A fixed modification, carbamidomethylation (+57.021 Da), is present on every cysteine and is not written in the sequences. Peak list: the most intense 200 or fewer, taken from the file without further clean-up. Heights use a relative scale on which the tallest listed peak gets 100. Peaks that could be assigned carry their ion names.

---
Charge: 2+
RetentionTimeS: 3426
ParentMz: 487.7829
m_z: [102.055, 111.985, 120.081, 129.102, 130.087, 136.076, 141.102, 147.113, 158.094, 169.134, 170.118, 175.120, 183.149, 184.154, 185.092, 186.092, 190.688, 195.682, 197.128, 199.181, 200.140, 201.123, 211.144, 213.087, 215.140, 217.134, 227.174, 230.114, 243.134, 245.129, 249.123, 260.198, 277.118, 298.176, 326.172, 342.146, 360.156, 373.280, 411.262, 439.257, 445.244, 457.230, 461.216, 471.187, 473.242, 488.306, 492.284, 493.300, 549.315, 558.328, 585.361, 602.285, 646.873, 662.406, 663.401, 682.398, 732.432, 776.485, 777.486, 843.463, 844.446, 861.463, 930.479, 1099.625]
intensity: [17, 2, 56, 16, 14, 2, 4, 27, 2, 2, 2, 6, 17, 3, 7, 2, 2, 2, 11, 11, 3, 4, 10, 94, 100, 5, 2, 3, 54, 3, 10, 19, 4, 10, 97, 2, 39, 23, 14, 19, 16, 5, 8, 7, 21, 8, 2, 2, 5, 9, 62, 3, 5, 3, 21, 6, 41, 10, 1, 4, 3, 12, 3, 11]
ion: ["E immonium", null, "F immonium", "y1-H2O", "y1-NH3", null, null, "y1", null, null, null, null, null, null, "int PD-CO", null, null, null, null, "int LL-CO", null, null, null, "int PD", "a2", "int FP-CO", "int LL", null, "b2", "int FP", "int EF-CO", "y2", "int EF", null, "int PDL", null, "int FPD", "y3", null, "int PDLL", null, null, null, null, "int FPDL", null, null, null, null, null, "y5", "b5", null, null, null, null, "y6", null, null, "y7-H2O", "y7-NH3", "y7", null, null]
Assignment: IEFPDLLK
Assignment confidence: confident
Competing matches: nothing close
Modifications: none
Intensity explained: 77%
Backbone bonds with an ion: 6 of 7
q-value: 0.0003
Residues whose order the peaks leave open: P4-D5

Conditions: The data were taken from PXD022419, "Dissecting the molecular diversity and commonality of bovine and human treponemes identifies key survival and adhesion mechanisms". Recorded for this sample: organism: Treponema pedis; material: cell pellet. The digestion used trypsin. Spectra from Q Exactive.